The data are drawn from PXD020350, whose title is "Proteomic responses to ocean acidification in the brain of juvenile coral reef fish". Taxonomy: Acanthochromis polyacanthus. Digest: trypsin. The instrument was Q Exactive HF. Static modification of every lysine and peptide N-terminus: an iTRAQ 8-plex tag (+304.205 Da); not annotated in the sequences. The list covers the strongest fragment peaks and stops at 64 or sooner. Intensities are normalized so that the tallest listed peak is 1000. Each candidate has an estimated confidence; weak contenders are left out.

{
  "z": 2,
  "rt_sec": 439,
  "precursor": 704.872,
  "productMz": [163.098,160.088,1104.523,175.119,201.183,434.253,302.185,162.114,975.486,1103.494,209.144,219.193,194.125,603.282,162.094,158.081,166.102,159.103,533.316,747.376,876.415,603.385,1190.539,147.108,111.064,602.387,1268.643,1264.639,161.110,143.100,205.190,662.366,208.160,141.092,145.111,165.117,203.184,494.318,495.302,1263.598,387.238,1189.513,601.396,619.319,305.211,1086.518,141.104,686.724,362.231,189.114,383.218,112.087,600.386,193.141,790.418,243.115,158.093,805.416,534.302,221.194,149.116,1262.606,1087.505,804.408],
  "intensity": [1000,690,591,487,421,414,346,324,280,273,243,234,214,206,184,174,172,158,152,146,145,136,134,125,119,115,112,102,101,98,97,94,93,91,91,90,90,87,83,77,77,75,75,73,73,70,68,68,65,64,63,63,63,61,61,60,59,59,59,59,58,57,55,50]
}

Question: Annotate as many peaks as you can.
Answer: 175.119 (y1 +R) | 619.319 (y5) | 747.376 (y6 +Q) | 876.415 (y7 +E) | 975.486 (y8 +V) | 434.253 (b1 +E) | 533.316 (b2 +V) | 662.366 (b3 +E) | 790.418 (b4 +Q) | 158.093 (y1-NH3) | 112.087 (R-NH3 immonium) | 305.211 (intact tag)

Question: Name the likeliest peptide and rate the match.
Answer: {"EVEQTNQTR": "confident, 99%"}

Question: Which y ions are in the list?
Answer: y1, y5, y6, y7 and y8.

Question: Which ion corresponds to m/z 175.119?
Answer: That peak, m/z 175.119, is y1: the last residue (R), charge 1+.